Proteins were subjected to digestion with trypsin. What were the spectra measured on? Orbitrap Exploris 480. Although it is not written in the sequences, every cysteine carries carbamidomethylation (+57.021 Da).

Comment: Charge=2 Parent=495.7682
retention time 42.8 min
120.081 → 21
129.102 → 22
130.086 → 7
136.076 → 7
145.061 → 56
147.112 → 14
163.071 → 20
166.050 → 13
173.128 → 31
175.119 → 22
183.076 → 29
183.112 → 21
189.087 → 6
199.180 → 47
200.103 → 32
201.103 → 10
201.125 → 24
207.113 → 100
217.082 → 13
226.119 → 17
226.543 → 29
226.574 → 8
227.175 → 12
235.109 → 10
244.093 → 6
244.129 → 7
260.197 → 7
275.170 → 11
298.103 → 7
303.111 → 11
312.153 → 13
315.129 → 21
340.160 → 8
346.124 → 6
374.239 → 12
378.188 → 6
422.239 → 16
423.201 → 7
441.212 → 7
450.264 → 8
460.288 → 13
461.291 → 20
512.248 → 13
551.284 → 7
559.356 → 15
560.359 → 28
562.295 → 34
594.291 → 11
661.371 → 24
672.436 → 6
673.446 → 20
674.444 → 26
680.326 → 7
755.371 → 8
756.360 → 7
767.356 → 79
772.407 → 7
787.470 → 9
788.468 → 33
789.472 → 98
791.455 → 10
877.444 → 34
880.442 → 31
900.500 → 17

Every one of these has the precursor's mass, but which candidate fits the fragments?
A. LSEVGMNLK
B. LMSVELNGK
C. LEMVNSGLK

LSEVGMNLK, candidate A. b and y ions matched to peaks: 7 for A, 2 for B and 3 for C.

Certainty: 0.99
Peak assignments:
147.112	y1+
260.197	y2+
374.239	y3+
562.295	y5+
661.371	y6+
877.444	y8+
201.125	b2+
129.102	y1-H2O+
130.086	y1-NH3+
772.407	y7-H2O+
183.112	b2-H2O+
312.153	b3-H2O+
173.128	a2+